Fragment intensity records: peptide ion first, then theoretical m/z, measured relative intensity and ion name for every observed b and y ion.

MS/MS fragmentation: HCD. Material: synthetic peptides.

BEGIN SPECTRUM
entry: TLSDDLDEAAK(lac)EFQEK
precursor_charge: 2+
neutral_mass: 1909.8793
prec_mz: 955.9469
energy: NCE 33
# M/Z,RA,ion
215.139,100,b(2)
551.282,97,y(4)
1266.585,90,y(10)
951.478,89,y(7)
880.441,77,y(6)
680.325,76,y(5)
1022.515,64,y(8)
1151.558,55,y(9)
1696.755,34,y(14)
1379.669,27,y(11)
147.113,26,y(1)
532.225,24,b(5)
404.214,24,y(3)
276.155,21,y(2)
302.171,17,b(3)
1494.696,15,y(12)
1609.723,12,y(13)
417.198,7,b(4)
END SPECTRUM

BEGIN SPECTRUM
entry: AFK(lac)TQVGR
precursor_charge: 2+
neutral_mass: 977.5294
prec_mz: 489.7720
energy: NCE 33
# M/Z,RA,ion
560.315,100,y(5)
760.431,78,y(6)
175.119,35,y(1)
459.267,23,y(4)
232.140,17,y(2)
419.229,13,b(3)
331.209,11,y(3)
219.113,10,b(2)
380.719,5,y(6)(2+)
907.500,3,y(7)
454.253,3,y(7)(2+)
END SPECTRUM

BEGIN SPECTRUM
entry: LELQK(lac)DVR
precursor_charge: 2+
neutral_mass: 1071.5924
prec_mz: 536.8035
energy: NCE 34
# M/Z,RA,ion
830.473,100,y(6)
274.187,58,y(2)
243.134,52,b(2)
717.389,47,y(5)
589.330,34,y(4)
959.516,32,y(7)
389.214,14,y(3)
175.119,14,y(1)
415.740,8,y(6)(2+)
359.198,4,y(5)(2+)
356.218,3,b(3)
484.277,1,b(4)
END SPECTRUM

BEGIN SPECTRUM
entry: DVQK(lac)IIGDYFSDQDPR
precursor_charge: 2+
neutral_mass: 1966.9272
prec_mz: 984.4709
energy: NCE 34
# M/Z,RA,ion
272.172,100,y(2)
543.277,36,b(4)
1312.580,26,y(11)
1199.496,25,y(10)
175.119,20,y(1)
343.161,14,b(3)
1027.448,12,y(8)
1425.664,10,y(12)
515.257,8,y(4)
215.103,7,b(2)
656.361,6,b(5)
1142.475,5,y(9)
717.316,4,y(6)
864.385,4,y(7)
1625.781,3,y(13)
END SPECTRUM

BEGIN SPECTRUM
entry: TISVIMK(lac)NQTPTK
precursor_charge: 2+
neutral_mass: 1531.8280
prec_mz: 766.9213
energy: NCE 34
# M/Z,RA,ion
1019.519,100,y(8)
1132.603,82,y(9)
345.213,70,y(3)
215.139,69,b(2)
1318.703,63,y(11)
888.479,56,y(7)
688.362,47,y(6)
446.261,36,y(4)
302.171,34,b(3)
1231.672,16,y(10)
401.239,15,b(4)
147.113,12,y(1)
574.320,11,y(5)
248.160,11,y(2)
510.263,6,y(8)(2+)
444.743,4,y(7)(2+)
566.805,4,y(9)(2+)
514.324,3,b(5)
END SPECTRUM

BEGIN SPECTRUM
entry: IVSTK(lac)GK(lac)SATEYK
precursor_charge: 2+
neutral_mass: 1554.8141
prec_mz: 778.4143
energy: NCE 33
# M/Z,RA,ion
955.473,100,y(8)
1343.669,81,y(11)
698.336,42,y(6)
213.160,36,b(2)
1155.589,33,y(9)
310.176,28,y(2)
578.298,19,y(9)(2+)
540.266,18,y(4)
1256.637,17,y(10)
611.304,17,y(5)
898.452,15,y(7)
147.113,12,y(1)
439.219,9,y(3)
300.192,9,b(3)
628.822,4,y(10)(2+)
672.338,4,y(11)(2+)
1442.737,4,y(12)
559.309,2,b(10)(2+)
END SPECTRUM

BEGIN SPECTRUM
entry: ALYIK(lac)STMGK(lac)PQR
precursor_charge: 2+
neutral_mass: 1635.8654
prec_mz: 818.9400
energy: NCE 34
# M/Z,RA,ion
976.488,100,y(8)
1176.604,71,y(9)
400.230,55,y(3)
348.192,44,b(3)
657.368,35,y(5)
175.119,31,y(1)
889.456,29,y(7)
185.128,26,b(2)
1289.688,20,y(10)
788.408,19,y(6)
461.276,9,b(4)
600.346,8,y(4)
1452.751,7,y(11)
END SPECTRUM

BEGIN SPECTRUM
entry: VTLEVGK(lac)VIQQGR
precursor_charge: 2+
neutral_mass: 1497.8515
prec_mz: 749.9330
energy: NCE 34
# M/Z,RA,ion
175.119,100,y(1)
201.123,88,b(2)
601.342,79,y(5)
957.548,71,y(8)
488.258,68,y(4)
700.399,65,y(12)(2+)
700.410,65,y(6)
443.250,64,b(4)
232.140,49,y(2)
314.207,43,b(3)
360.199,42,y(3)
900.526,24,y(7)
1056.616,20,y(9)
1185.659,7,y(10)
END SPECTRUM